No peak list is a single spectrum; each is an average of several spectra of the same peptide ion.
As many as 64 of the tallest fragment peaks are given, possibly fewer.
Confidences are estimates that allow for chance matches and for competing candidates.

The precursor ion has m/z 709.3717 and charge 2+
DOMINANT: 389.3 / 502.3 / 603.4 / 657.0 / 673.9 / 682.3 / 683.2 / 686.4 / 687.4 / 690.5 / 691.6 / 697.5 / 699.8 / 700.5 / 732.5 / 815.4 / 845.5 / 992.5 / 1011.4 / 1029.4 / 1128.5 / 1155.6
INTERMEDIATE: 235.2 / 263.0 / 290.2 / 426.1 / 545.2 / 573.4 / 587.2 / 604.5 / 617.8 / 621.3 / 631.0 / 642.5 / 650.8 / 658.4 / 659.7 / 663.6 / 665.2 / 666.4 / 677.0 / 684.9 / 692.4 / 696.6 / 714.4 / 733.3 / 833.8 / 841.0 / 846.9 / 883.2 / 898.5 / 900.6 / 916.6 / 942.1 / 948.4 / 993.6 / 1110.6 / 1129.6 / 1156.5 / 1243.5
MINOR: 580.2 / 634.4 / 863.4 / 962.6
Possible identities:
1. VYYFLETLVDR	99%
Modified residues: none
Elemental formula: C68H100N14O19
Explained intensity: 57%
Bonds covered: 9 of 10
Protein match: Putative arrestin-related trafficking adapter SPBC839.02 (SPBC839.02, Q8WZK5)
Position in protein: 216-226
Species: Schizosaccharomyces pombe
Peak assignments: 1155.6 is y9, 732.5 is y6, 389.3 is y3, 603.4 is y5, 992.5 is y8, 700.5 is prec-H2O^2, 845.5 is y7, 686.4 is b5, 815.4 is b6, 1029.4 is b8, 502.3 is y4, 1128.5 is b9, 1156.5 is y9 isotope, 290.2 is y2, 1129.6 is b9 isotope, 916.6 is b7, 993.6 is y8 isotope, 898.5 is b7-H2O, 658.4 is a5, 573.4 is b4, 1110.6 is b9-H2O, 426.1 is b3, 604.5 is y5 isotope, 545.2 is a4, 235.2 is a2, 1243.5 is b10, 714.4 is y6-H2O

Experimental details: Species sampled: Schizosaccharomyces pombe. Ion dissociation was performed by CID. Fragments were measured at unit resolution, so match them within 0.5 m/z.